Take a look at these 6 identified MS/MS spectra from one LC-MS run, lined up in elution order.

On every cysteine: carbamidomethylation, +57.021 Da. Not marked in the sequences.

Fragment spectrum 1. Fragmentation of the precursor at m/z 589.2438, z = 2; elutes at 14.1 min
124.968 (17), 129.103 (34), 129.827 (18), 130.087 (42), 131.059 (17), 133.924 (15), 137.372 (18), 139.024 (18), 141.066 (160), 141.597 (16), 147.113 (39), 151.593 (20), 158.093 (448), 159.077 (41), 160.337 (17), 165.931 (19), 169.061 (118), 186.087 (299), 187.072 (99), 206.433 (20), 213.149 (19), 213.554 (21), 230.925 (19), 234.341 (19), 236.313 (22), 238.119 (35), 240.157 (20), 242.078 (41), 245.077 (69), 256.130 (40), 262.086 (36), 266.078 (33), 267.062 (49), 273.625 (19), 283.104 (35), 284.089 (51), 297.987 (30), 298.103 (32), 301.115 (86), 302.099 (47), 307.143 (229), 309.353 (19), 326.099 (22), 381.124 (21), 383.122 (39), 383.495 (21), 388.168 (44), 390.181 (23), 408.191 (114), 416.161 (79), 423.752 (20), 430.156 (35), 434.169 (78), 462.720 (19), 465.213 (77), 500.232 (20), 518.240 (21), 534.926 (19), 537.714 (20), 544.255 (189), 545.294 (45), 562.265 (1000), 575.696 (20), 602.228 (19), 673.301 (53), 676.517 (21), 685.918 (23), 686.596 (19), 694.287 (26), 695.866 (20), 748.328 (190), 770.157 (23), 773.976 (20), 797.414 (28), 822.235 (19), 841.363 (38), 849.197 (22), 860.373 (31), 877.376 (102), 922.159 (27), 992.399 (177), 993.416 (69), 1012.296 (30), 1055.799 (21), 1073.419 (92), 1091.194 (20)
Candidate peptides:
1. NADEGEPGTCK | secure, 99%
Fragment assignments: 147.113 [y1 +K]; 307.143 [y2 +C]; 408.191 [y3 +T]; 465.213 [y4 +G]; 562.265 [y5 +P]; 748.328 [y7 +GE]; 877.376 [y8 +E]; 992.399 [y9 +D]; 186.087 [b2 +NA]; 301.115 [b3 +D]; 430.156 [b4 +E]; 129.103 [y1-H2O]; 130.087 [y1-NH3]; 390.181 [y3-H2O]; 544.255 [y5-H2O]; 673.301 [y6-H2O]; 169.061 [b2-NH3]; 283.104 [b3-H2O]; 284.089 [b3-NH3]; 158.093 [a2]; 141.066 [internal GT-H2O]; 159.077 [internal GT]; 187.072 [internal AD]; 238.119 [internal PGT-H2O]; 245.077 [internal DE]; 256.130 [internal PGT]; 262.086 [internal TC]; 302.099 [internal DEG]; 416.161 [internal PGTC]

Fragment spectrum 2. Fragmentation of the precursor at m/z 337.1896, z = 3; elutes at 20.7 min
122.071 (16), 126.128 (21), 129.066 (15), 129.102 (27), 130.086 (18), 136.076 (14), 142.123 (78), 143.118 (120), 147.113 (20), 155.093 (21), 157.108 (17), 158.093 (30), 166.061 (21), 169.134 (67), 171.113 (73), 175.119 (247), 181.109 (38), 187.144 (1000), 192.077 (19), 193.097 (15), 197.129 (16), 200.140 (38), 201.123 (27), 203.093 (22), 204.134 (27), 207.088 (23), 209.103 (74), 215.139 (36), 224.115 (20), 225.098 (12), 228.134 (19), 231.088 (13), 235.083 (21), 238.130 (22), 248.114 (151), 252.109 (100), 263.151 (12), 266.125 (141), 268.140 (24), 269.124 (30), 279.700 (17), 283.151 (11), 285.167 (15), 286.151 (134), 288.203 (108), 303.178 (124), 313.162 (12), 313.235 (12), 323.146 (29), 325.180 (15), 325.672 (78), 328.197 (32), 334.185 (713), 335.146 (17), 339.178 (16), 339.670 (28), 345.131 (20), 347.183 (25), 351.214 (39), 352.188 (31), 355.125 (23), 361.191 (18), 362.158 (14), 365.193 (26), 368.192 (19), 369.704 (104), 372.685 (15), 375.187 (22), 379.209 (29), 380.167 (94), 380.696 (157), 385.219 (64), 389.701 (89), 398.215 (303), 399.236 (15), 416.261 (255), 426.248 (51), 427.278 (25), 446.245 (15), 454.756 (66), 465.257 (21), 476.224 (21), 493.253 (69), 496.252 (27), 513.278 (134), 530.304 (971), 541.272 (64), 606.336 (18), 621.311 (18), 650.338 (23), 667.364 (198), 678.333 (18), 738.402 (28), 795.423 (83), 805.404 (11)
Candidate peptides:
1. TLGAHNIQR | secure, 99%
Fragment assignments: 175.119 [y1 +R]; 303.178 [y2 +Q]; 416.261 [y3 +I]; 530.304 [y4 +N]; 667.364 [y5 +H]; 334.185 [y5++]; 738.402 [y6 +A]; 369.704 [y6++]; 795.423 [y7 +G]; 398.215 [y7++]; 454.756 [y8++ +L]; 215.139 [b2 +TL]; 157.108 [y1-H2O]; 158.093 [y1-NH3]; 285.167 [y2-H2O]; 286.151 [y2-NH3]; 399.236 [y3-NH3]; 513.278 [y4-NH3]; 650.338 [y5-NH3]; 325.672 [y5-NH3++]; 361.191 [y6-NH3++]; 389.701 [y7-NH3++]; 446.245 [y8-NH3++]; 197.129 [b2-H2O]; 187.144 [a2]; 129.066 [internal GA]; 143.118 [internal LG-CO]; 171.113 [internal LG]; 181.109 [internal AH-CO]; 200.140 [internal NI-CO]; 209.103 [internal AH]; 224.115 [internal HN-CO]; 228.134 [internal NI]; 252.109 [internal HN]; 266.125 [internal GAH]; 323.146 [internal AHN]; 365.193 [internal HNI]; 379.209 [internal LGAH]; 380.167 [internal GAHN]; 493.253 [internal HNIQ]

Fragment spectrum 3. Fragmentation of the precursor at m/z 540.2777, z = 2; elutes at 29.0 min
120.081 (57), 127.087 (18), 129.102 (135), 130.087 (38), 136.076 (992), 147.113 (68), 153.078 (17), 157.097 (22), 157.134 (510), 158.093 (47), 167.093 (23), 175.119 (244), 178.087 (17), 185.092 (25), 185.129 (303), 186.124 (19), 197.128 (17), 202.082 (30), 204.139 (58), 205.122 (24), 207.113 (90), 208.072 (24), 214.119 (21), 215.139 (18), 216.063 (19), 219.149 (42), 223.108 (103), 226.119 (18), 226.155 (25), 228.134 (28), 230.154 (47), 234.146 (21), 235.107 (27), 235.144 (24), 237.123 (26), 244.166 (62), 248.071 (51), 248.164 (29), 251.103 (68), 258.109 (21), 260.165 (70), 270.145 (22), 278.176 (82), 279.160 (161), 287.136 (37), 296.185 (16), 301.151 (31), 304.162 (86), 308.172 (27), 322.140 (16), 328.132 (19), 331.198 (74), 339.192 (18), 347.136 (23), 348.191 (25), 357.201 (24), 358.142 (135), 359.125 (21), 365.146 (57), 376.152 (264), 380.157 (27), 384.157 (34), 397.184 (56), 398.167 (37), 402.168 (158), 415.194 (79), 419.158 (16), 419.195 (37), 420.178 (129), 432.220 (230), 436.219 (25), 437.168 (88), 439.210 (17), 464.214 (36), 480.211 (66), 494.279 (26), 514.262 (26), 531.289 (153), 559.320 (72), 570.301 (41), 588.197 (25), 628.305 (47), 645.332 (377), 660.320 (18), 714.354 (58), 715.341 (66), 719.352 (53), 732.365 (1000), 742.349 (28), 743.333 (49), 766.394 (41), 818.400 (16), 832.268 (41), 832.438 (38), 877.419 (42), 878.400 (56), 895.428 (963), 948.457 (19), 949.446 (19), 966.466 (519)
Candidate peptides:
1. LAYSNVQER | secure, 99%
Fragment assignments: 175.119 [y1 +R]; 304.162 [y2 +E]; 432.220 [y3 +Q]; 531.289 [y4 +V]; 645.332 [y5 +N]; 732.365 [y6 +S]; 895.428 [y7 +Y]; 966.466 [y8 +A]; 185.129 [b2 +LA]; 348.191 [b3 +Y]; 158.093 [y1-NH3]; 287.136 [y2-NH3]; 415.194 [y3-NH3]; 514.262 [y4-NH3]; 628.305 [y5-NH3]; 714.354 [y6-H2O]; 715.341 [y6-NH3]; 877.419 [y7-H2O]; 878.400 [y7-NH3]; 439.210 [y7-H2O++]; 948.457 [y8-H2O]; 949.446 [y8-NH3]; 157.134 [a2]; 186.124 [internal NV-CO]; 202.082 [internal SN]; 207.113 [internal AY-CO]; 214.119 [internal NV]; 223.108 [internal YS-CO]; 228.134 [internal VQ]; 235.107 [internal AY]; 251.103 [internal YS]; 258.109 [internal QE]; 301.151 [internal SNV]; 322.140 [internal AYS]; 347.136 [internal YSN-H2O]; 365.146 [internal YSN]; 464.214 [internal YSNV]; 136.076 [immonium Y]

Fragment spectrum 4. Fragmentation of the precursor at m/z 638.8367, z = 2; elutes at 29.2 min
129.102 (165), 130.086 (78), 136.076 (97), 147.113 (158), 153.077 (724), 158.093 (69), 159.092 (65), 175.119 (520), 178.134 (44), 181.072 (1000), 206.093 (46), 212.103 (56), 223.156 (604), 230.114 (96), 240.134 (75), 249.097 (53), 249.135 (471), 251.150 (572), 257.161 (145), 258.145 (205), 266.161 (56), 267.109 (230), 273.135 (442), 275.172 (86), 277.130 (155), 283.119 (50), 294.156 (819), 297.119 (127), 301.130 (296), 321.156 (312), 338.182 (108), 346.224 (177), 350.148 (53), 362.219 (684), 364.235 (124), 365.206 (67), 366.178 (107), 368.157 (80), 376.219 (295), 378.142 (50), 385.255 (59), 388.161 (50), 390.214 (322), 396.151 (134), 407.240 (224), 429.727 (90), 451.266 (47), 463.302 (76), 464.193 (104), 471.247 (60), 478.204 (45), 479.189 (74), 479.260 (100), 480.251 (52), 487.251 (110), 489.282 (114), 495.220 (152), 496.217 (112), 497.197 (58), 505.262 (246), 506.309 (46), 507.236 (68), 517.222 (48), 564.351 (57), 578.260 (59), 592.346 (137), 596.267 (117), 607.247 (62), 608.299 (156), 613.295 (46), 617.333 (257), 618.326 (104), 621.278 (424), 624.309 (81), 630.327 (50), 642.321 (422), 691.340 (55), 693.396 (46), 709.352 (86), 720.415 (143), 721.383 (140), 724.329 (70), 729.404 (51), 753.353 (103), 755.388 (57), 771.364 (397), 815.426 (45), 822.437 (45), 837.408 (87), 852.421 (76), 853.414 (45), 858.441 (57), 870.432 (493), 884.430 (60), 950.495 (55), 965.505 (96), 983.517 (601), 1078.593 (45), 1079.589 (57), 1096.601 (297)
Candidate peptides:
1. (+43.01)-HLLVEHETQK | secure, 99%
Fragment assignments: 147.113 [y1 +K]; 275.172 [y2 +Q]; 376.219 [y3 +T]; 505.262 [y4 +E]; 642.321 [y5 +H]; 771.364 [y6 +E]; 870.432 [y7 +V]; 983.517 [y8 +L]; 1096.601 [y9 +L]; 181.072 [b1 +(+43.01)-H]; 294.156 [b2 +L]; 407.240 [b3 +L]; 506.309 [b4 +V]; 129.102 [y1-H2O]; 130.086 [y1-NH3]; 257.161 [y2-H2O]; 258.145 [y2-NH3]; 487.251 [y4-H2O]; 624.309 [y5-H2O]; 753.353 [y6-H2O]; 852.421 [y7-H2O]; 853.414 [y7-NH3]; 965.505 [y8-H2O]; 1078.593 [y9-H2O]; 153.077 [a1]; 266.161 [a2]; 630.327 [precursor-NH3++]; 212.103 [internal TQ-H2O]; 230.114 [internal TQ]; 249.097 [internal EH-H2O]; 267.109 [internal EH]; 350.148 [internal HET-H2O]; 366.178 [internal VEH]; 368.157 [internal HET]; 378.142 [internal EHE-H2O]; 396.151 [internal EHE]; 479.260 [internal LVEH]; 495.220 [internal VEHE]; 496.217 [internal HETQ]; 497.197 [internal EHET]; 1079.589 [y9-H2O isotope]

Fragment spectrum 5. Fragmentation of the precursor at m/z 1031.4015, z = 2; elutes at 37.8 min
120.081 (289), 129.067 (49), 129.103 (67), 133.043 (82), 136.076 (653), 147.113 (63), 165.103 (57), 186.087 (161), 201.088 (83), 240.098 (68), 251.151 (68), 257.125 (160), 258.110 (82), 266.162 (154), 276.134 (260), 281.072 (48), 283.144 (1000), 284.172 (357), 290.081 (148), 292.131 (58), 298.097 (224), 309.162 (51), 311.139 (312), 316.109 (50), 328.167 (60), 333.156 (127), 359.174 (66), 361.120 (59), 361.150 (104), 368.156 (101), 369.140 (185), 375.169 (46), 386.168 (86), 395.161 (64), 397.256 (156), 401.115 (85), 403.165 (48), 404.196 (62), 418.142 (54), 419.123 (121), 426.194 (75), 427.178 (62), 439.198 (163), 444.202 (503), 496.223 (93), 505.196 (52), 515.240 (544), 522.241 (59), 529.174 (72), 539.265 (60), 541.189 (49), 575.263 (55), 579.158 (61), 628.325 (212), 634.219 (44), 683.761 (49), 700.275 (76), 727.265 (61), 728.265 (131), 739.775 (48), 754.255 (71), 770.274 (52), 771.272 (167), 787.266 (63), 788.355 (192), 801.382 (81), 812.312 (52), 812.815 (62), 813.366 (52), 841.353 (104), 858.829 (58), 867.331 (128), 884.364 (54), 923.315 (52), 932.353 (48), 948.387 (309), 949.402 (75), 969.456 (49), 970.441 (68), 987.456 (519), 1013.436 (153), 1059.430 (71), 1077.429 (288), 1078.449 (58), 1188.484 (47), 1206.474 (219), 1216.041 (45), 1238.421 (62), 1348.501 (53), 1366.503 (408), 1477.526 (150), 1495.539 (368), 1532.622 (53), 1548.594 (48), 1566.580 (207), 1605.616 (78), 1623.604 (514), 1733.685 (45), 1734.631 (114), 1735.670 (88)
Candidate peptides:
1. YFQGAECEECCLACHK | secure, 99%
Fragment assignments: 147.113 [y1 +K]; 284.172 [y2 +H]; 444.202 [y3 +C]; 515.240 [y4 +A]; 628.325 [y5 +L]; 788.355 [y6 +C]; 948.387 [y7 +C]; 1077.429 [y8 +E]; 1206.474 [y9 +E]; 1366.503 [y10 +C]; 683.761 [y10++]; 1495.539 [y11 +E]; 1566.580 [y12 +A]; 1623.604 [y13 +G]; 812.312 [y13++]; 311.139 [b2 +YF]; 439.198 [b3 +Q]; 496.223 [b4 +G]; 129.103 [y1-H2O]; 266.162 [y2-H2O]; 426.194 [y3-H2O]; 427.178 [y3-NH3]; 1348.501 [y10-H2O]; 1477.526 [y11-H2O]; 1734.631 [y14-NH3]; 867.331 [y14-H2O++]; 283.144 [a2]; 129.067 [internal GA]; 186.087 [internal QG]; 201.088 [internal AE]; 240.098 [internal GAE-H2O]; 257.125 [internal QGA]; 258.110 [internal GAE]; 276.134 [internal FQ]; 290.081 [internal EC]; 298.097 [internal CH]; 333.156 [internal FQG]; 361.120 [internal AEC]; 386.168 [internal QGAE]; 401.115 [internal ECE-H2O]; 404.196 [internal FQGA]; 418.142 [internal GAEC]; 419.123 [internal ECE]; 579.158 [internal CEEC]; 120.081 [immonium F]; 133.043 [immonium C(cam)]; 136.076 [immonium Y]; 812.815 [y13++ isotope]

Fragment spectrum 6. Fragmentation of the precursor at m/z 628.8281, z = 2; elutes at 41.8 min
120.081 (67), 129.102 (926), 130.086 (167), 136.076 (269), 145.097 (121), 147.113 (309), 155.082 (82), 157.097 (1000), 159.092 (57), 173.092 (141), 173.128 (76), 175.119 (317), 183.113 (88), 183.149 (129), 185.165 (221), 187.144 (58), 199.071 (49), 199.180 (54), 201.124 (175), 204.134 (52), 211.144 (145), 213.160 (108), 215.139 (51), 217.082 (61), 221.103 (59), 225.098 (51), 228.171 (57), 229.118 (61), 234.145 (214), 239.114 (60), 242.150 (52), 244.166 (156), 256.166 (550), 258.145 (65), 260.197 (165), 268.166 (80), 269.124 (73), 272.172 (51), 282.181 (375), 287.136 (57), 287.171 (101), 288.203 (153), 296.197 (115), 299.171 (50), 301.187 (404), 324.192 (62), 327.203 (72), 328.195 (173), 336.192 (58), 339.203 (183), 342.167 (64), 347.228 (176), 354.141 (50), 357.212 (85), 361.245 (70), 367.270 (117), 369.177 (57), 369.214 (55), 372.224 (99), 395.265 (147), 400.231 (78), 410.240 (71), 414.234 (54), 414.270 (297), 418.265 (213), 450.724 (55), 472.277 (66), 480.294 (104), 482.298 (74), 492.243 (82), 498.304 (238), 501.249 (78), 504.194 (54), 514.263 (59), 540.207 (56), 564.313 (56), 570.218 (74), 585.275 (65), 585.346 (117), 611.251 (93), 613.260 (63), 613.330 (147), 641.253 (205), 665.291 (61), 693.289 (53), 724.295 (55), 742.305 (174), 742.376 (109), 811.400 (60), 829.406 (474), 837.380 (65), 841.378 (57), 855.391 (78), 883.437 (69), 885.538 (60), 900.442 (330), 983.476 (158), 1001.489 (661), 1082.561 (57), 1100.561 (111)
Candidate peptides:
1. (+43.01)-LVTASEDHTLK | secure, 99%
Fragment assignments: 147.113 [y1 +K]; 260.197 [y2 +L]; 361.245 [y3 +T]; 498.304 [y4 +H]; 613.330 [y5 +D]; 742.376 [y6 +E]; 829.406 [y7 +S]; 900.442 [y8 +A]; 450.724 [y8++]; 1001.489 [y9 +T]; 501.249 [y9++]; 1100.561 [y10 +V]; 157.097 [b1 +(+43.01)-L]; 256.166 [b2 +V]; 357.212 [b3 +T]; 130.086 [y1-NH3]; 480.294 [y4-H2O]; 811.400 [y7-H2O]; 983.476 [y9-H2O]; 492.243 [y9-H2O++]; 339.203 [b3-H2O]; 410.240 [b4-H2O]; 129.102 [a1]; 228.171 [a2]; 145.097 [internal TA-CO]; 155.082 [internal TA-H2O]; 173.092 [internal TA]; 173.128 [internal VT-CO]; 183.113 [internal VT-H2O]; 187.144 [internal TL-CO]; 199.071 [internal SE-H2O]; 201.124 [internal VT]; 215.139 [internal TL]; 217.082 [internal SE]; 221.103 [internal HT-H2O]; 239.114 [internal HT]; 354.141 [internal DHT]

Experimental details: The sample originates from Homo sapiens. Recorded for this sample: clinical group: histologically normal; time: adult; material: monocytes; extract: basic reversed-phase peptide fractionation; method: basic reversed-phase fractionation, LTQ Orbitrap Elite; fraction: 22. Fragment ions were generated by HCD.